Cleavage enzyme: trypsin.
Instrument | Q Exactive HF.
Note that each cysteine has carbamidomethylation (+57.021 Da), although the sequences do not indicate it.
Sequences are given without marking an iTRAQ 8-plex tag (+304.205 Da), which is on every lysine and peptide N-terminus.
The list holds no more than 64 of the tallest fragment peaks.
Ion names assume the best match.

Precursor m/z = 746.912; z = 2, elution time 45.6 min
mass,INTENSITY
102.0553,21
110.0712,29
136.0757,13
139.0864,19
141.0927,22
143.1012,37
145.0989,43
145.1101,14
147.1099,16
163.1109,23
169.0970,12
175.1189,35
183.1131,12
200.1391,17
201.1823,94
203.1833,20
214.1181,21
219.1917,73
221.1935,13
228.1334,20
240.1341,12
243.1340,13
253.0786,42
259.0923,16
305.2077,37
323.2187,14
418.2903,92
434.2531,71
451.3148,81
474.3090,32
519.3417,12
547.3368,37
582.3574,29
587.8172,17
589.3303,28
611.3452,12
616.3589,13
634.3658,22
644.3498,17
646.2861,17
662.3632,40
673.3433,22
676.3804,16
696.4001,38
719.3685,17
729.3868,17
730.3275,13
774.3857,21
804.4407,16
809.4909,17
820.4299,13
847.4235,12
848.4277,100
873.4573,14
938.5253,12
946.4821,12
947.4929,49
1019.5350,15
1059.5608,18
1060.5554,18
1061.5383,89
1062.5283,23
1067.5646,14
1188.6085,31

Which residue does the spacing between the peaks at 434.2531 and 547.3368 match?
The spacing of 113.0837 matches leucine or isoleucine (L/I), whose residue mass is 113.0841.

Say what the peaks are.
immonium E 102.0553 | y1 175.1189 | b1 434.2531 | y4 474.3090 | a2 519.3417 | b2 547.3368 | y5 589.3303 | b3 676.3804 | y8 946.4821 | y9 1059.5608 | y9 13C 1060.5554

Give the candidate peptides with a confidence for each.
ELEIN[+0.9840]DLVSR, firm, 98%

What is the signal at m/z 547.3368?
The peak at m/z 547.3368 belongs to b2, i.e. the first 2 residues (EL), charge 1+.

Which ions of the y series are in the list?
y1, y4, y5, y8 and y9.